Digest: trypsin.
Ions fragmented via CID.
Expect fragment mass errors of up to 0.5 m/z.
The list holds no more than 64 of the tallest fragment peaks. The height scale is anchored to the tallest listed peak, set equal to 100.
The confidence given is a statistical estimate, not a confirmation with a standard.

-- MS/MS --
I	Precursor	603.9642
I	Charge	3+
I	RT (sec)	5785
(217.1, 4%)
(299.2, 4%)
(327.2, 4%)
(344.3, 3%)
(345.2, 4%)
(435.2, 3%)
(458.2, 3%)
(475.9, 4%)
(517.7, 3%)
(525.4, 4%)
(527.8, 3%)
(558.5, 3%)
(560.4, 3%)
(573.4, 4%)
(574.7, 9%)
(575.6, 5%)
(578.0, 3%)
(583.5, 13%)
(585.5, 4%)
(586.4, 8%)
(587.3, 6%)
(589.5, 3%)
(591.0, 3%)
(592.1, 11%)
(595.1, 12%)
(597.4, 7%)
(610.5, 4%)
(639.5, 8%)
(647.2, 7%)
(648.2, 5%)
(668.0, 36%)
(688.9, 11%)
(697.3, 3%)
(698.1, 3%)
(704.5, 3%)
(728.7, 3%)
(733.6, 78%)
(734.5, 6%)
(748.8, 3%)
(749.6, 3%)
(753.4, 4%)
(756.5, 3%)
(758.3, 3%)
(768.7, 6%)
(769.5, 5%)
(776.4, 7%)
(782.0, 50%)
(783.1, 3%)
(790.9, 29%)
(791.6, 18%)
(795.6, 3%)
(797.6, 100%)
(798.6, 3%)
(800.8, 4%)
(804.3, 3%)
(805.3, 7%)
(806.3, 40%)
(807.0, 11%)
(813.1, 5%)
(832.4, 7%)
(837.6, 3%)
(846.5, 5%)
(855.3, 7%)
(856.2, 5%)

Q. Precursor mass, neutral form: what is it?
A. Take the m/z, subtract 1.00728, multiply what remains by 3, and you get 1808.871 Da.

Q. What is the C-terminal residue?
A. Arginine, i.e. R.

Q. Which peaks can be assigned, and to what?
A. 217.1 -> b2 | 345.2 -> b4 | 574.7 -> y10²⁺ | 597.4 -> y5 | 668.0 -> y12²⁺ | 733.6 -> y6 or y13²⁺ | 797.6 -> y15²⁺ | 846.5 -> y7

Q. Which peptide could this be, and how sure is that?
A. TDGAMDAGNMLK(+8)PMLAR(+10)
Reliability: 98%
Lower-ranked matches: -

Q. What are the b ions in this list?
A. b2 and b4.